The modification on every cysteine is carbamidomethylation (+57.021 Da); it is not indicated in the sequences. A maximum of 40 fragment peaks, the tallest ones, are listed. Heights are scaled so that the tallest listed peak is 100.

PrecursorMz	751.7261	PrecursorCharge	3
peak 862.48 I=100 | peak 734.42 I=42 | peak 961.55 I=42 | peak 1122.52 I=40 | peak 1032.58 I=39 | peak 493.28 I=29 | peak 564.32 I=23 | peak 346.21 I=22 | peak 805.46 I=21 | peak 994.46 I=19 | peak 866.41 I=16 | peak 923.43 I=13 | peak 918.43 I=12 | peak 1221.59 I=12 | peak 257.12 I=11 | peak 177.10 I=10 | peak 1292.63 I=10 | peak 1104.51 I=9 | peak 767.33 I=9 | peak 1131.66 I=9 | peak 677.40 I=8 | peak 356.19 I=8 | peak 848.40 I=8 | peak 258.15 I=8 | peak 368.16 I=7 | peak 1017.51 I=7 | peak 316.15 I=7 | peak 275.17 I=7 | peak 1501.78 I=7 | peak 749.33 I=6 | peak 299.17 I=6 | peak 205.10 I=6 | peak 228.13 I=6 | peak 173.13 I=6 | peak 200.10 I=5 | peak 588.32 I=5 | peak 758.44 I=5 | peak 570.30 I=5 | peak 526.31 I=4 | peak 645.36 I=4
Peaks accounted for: 275.17 -> y2 +QK, 346.21 -> y3 +A, 493.28 -> y4 +F, 564.32 -> y5 +A, 677.40 -> y6 +L, 734.42 -> y7 +G, 805.46 -> y8 +A, 862.48 -> y9 +G, 961.55 -> y10 +V, 1032.58 -> y11 +A, 1131.66 -> y12 +V, 205.10 -> b2 +GF, 368.16 -> b3 +Y, 767.33 -> b8, 866.41 -> b9 +V, 923.43 -> b10 +G, 994.46 -> b11 +A, 1122.52 -> b12 +Q, 1221.59 -> b13 +V, 1292.63 -> b14 +A, 258.15 -> y2-NH3, 749.33 -> b8-H2O, 848.40 -> b9-H2O, 1104.51 -> b12-H2O, 177.10 -> a2, 200.10 -> int. AQ, 228.13 -> int. QV, 257.12 -> int. GAQ, 299.17 -> int. AQV, 356.19 -> int. VGAQ
Match: GFYGGN(deam)GIVGAQVAVGAGLAFAQK
Posterior probability: 90%
Mods: deamidation on N6
Formula: C103H157N27O30
Theoretical neutral mass: 2252.1590 Da
Precursor error: -1.1 ppm
Backbone bonds with an ion: 17 of 23
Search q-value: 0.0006
From protein: Pyruvate dehydrogenase E1 component subunit alpha, mitochondrial (SMACR_05316, A0A8S8ZWJ1)
Taxon: Sordaria macrospora
Order taken from the database: G1-F2, G4-I8, Q23-K24

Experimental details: The sample material stems from Sordaria macrospora. The sample: material: mycelium; medium: biomalt maize medium (BMM), liquid; time: 3 days growth; extract: anti-TagRFP-T pulldown, in-gel tryptic digest. Digestion protease: trypsin. The mass spectrometer was Q Exactive HF. The peak lists were processed by MaxQuant, which moves fragments of known charge to their 1+ m/z.